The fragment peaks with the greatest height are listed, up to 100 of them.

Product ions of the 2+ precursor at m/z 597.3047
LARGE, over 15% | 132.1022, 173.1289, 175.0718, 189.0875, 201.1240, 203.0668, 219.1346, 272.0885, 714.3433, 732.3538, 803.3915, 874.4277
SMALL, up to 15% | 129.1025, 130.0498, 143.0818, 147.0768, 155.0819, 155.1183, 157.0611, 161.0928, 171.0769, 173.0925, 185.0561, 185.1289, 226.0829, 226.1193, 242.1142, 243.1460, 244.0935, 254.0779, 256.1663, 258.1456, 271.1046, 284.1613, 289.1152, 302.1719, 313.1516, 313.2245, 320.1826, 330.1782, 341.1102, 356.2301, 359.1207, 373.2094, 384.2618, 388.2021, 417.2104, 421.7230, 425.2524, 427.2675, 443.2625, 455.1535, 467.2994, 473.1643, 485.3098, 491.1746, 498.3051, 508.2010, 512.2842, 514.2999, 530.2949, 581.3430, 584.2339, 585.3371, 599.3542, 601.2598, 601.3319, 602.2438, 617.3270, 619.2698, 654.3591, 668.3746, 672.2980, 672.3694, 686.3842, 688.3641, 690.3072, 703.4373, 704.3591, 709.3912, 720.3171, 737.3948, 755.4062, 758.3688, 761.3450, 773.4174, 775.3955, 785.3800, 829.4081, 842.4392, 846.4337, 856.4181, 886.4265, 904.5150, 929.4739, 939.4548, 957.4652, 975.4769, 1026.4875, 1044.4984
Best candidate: DSSSNKLAATSL
ID confidence: 0.99
Modifications: none
Mass error: +1.1 ppm
Share of listed intensity explained: 67%
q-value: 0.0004
Source protein: Probable voltage-dependent anion-selective channel (vdac-1, Q21752)
Residues: 158-169
Labelled peaks: 132.1022 [y1], 143.0818 [int(AA)], 155.0819 [int(AT-H2O)], 161.0928 [int(TS-CO)], 171.0769 [int(TS-H2O)], 173.0925 [int(AT)], 175.0718 [a2], 185.0561 [b2-H2O], 185.1289 [int(LA)], 189.0875 [int(TS)], 201.1240 [y2-H2O], 203.0668 [b2], 219.1346 [y2], 243.1460 [int(NK)], 256.1663 [int(LAA)], 271.1046 [int(SSN-H2O)], 272.0885 [b3-H2O], 289.1152 [int(SSN)], 302.1719 [y3-H2O], 313.2245 [int(KLA)], 320.1826 [y3], 330.1782 [int(SNK)], 356.2301 [int(NKL)], 359.1207 [b4-H2O], 373.2094 [y4-H2O], 384.2618 [int(KLAA)], 417.2104 [int(SSNK)], 427.2675 [int(NKLA)], 443.2625 [int(SNKL)], 473.1643 [b5-H2O], 491.1746 [b5], 601.2598 [b6-H2O], 602.2438 [b6-NH3], 619.2698 [b6], 703.4373 [y7], 704.3591 [a7], 714.3433 [b7-H2O], 732.3538 [b7], 775.3955 [a8], 785.3800 [b8-H2O], 803.3915 [b8], 846.4337 [a9], 856.4181 [b9-H2O], 874.4277 [b9], 904.5150 [y9], 957.4652 [b10-H2O], 975.4769 [b10], 1044.4984 [b11-H2O]

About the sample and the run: Source organism: Caenorhabditis elegans. Experimental condition: strain: syp-4::ha(ie29); gfp::cosa-1(meIs8); genotype: HA-tagged SYP-4, GFP-tagged COSA-1; material: meiotic nuclei from germline; time: young adult (48 hours after L1); medium: peptone-enriched nematode growth medium with E. coli OP50; treatment: bait: anti-HA antibody (SYP-4::HA); extract: anti-HA immunoprecipitation, in-gel digestion. Proteins were proteolysed with chymotrypsin.